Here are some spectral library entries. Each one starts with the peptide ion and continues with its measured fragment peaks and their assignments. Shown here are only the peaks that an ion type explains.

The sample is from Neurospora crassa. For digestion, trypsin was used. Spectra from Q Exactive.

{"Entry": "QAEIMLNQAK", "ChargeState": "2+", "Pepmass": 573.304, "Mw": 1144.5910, "x": [101.0710, 102.0550, 129.1030, 130.0870, 147.1130, 172.1080, 182.0930, 183.0770, 200.1030, 201.1240, 218.1500, 311.1350, 312.1200, 329.1830, 346.2080, 460.2520, 555.2560, 704.3760, 817.4590], "RelativeIntensity": [24, 26, 100, 38, 96, 27, 35, 23, 23, 20, 19, 18, 19, 19, 16, 41, 24, 49, 17], "assignment": ["a1+", "E immonium", "y1-H2O+", "y1-NH3+", "y1+", "a2+", "b2-H2O+", "b2-NH3+", "b2+", "y2-NH3+", "y2+", "b3-H2O+", "b3-NH3+", "y3-NH3+", "y3+", "y4+", "b5-H2O+", "y6+", "y7+"]}
Reliability: 99%

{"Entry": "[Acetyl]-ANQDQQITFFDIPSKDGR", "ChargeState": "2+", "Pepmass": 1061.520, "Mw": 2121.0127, "x": [114.0550, 120.0810, 175.1200, 228.0970, 232.1410, 243.1100, 244.0930, 347.1680, 356.1570, 358.1350, 372.1500, 454.1580, 471.1840, 486.1950, 599.2420, 659.3490, 710.2760, 727.3030, 772.4310, 840.3820, 887.4640, 1034.5300, 1181.6010, 1282.6429, 1395.7150], "RelativeIntensity": [27, 12, 15, 19, 67, 33, 18, 21, 18, 24, 14, 15, 30, 13, 16, 100, 13, 28, 62, 13, 19, 21, 16, 39, 15], "assignment": ["b1+", "F immonium", "y1+", "b2+", "y2+", "NQ internal", "QD internal", "y3+", "b3+", "NQD internal", "QDQ internal", "b4-NH3+", "b4+", "NQDQ internal", "b5+", "y6+", "b6-NH3+", "b6+", "y7+", "b7+", "y8+", "y9+", "y10+", "y11+", "y12+"]}
Reliability: 99%